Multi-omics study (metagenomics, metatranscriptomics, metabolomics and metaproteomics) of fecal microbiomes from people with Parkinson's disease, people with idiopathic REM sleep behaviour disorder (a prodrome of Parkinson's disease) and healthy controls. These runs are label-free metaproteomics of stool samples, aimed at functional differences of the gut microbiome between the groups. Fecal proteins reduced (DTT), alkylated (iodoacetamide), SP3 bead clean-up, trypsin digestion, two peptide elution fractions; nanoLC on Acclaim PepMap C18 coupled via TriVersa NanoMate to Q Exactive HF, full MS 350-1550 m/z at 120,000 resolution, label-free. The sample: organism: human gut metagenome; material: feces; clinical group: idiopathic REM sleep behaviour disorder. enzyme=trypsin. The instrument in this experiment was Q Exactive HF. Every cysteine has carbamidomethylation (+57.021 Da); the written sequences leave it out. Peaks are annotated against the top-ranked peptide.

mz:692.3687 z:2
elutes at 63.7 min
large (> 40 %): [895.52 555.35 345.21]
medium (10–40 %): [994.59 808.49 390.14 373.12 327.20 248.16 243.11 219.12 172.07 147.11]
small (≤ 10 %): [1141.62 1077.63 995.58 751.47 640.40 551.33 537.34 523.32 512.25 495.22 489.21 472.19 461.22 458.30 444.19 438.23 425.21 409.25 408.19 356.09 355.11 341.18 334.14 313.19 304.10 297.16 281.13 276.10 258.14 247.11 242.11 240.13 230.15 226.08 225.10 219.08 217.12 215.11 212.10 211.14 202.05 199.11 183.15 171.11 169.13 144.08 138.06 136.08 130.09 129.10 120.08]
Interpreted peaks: {"y1": 147.11, "y2": 248.16, "y3": 345.21, "y4": 458.30, "y5": 555.35, "y7": 751.47, "y8": 808.49, "y9": 895.52, "y10": 994.59, "y11": 1141.62, "b2": 172.07, "b3": 243.11, "b4": 390.14, "b5": 489.21, "y1-H2O": 129.10, "y1-NH3": 130.09, "y2-H2O": 230.15, "y3-H2O": 327.20, "y5-H2O": 537.34, "y11-CH4SO": 1077.63, "b3-H2O": 225.10, "b3-NH3": 226.08, "b4-NH3": 373.12, "b5-CH4SO": 425.21, "b5-NH3": 472.19, "b6-CH4SO": 512.25, "a2": 144.08, "a3": 215.11, "a5": 461.22, "internal-PT-CO": 171.11, "internal-PL-CO": 183.15, "internal-PT": 199.11, "internal-PL": 211.14, "internal-AM(+15.99)": 219.08, "internal-M(+15.99)V-CO": 219.12, "internal-SGP": 242.11, "internal-M(+15.99)V": 247.11, "internal-GAM(+15.99)": 276.10, "internal-M(+15.99)VS": 334.14, "internal-VSGP": 341.18, "internal-PLPT": 409.25}
Matches:
  NGAM(+15.99)VSGPVPLPTK (prob. 99%)
PTMs: oxidation on M4
Calculated monoisotopic mass: 1382.7228 Da
Mass error: +0.0 ppm
Measured neutral mass: 1382.723 Da
Residues whose order the peaks leave open: N1-G2, P8-V9